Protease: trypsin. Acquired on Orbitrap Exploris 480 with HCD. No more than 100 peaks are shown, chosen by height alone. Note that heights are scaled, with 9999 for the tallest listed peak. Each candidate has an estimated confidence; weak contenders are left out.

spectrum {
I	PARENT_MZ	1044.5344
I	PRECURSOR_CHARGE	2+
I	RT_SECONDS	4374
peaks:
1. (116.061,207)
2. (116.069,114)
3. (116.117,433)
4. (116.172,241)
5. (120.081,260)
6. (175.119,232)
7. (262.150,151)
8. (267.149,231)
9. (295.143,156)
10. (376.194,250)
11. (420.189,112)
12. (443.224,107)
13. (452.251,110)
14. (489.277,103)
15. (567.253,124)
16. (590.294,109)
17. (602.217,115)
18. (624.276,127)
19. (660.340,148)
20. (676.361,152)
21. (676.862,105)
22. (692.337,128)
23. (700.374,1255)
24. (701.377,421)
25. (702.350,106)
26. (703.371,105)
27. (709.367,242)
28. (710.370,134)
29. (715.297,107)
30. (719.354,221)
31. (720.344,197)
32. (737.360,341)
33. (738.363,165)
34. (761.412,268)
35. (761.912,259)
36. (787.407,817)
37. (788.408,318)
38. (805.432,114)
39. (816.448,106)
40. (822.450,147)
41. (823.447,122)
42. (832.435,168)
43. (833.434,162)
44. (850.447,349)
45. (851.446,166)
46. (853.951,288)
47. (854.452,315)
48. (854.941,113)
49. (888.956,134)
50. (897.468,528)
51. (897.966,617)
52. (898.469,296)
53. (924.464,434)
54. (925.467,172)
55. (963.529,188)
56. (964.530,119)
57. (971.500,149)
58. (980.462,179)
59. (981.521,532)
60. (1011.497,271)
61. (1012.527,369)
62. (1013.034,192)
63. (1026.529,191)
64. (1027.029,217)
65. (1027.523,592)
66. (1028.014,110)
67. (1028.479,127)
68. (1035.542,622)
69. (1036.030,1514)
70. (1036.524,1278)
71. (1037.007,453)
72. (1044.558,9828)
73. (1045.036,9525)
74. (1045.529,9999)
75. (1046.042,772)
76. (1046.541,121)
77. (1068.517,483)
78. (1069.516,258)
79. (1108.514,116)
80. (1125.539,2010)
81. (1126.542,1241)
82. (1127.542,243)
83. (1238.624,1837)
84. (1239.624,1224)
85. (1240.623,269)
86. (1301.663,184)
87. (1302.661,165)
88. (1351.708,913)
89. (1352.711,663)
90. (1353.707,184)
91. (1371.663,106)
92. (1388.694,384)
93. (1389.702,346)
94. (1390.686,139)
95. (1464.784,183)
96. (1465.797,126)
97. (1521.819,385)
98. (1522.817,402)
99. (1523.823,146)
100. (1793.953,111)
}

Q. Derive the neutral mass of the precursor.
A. Mass (neutral) 2087.054 Da, computed as (m/z − 1.00728) × 2.

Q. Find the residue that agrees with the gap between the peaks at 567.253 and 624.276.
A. Here the gap is 57.023, a match for glycine (G) with its residue mass of 57.021.

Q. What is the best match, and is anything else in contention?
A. FFSGQGLILGGSHSPNLNSR 0.99

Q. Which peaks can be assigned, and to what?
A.
175.119 y1
262.150 y2
376.194 y3
489.277 y4
700.374 y6
787.407 y7
924.464 y8
1011.497 y9
1068.517 y10
1125.539 y11
1238.624 y12
1351.708 y13
676.361 y13(2+)
1464.784 y14
1521.819 y15
761.412 y15(2+)
853.951 y17(2+)
897.468 y18(2+)
295.143 b2
567.253 b5
624.276 b6
737.360 b7
850.447 b8
963.529 b9
1301.663 b13
1388.694 b14
1108.514 y11-NH3
888.956 y18-NH3(2+)
719.354 b7-H2O
832.435 b8-H2O
1371.663 b14-NH3
267.149 a2
709.367 a7
822.450 a8
1036.030 parent-NH3(2+)
420.189 int FSGQ
120.081 F immonium
676.862 y13(2+) M+1
701.377 y6 M+1
710.370 a7 M+1
738.363 b7 M+1
761.912 y15(2+) M+1
788.408 y7 M+1
823.447 a8 M+1
833.434 b8-H2O M+1
851.446 b8 M+1
854.452 y17(2+) M+1
897.966 y18(2+) M+1
898.469 y18(2+) M+2
925.467 y8 M+1
964.530 b9 M+1
1036.524 parent-NH3(2+) M+1
1069.516 y10 M+1
1126.542 y11 M+1
1127.542 y11 M+2
1239.624 y12 M+1
1240.623 y12 M+2
1302.661 b13 M+1
1352.711 y13 M+1
1353.707 y13 M+2
1389.702 b14 M+1
1465.797 y14 M+1
1522.817 y15 M+1
1523.823 y15 M+2